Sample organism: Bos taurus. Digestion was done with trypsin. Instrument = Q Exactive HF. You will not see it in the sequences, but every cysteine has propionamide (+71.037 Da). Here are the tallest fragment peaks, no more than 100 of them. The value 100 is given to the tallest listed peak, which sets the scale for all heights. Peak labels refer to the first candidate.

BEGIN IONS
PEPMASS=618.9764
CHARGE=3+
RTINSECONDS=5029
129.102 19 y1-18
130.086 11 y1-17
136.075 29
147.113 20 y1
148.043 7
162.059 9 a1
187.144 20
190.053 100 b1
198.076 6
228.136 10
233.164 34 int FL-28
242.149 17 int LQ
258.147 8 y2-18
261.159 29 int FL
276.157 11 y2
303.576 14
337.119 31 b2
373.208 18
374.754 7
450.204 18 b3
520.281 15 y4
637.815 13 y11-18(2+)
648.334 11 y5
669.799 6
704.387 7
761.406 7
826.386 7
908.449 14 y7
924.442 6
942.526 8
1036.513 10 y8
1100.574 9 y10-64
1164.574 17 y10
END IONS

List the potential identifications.
[Acetyl]-M[Oxidation]FLLQGAQM[Oxidation]LQMLEK
Probability: 0.99

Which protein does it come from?
Glycine N-acyltransferase (GLYAT, Q2KIR7), residues 1 to 15; number of other genes with the same peptide: 1.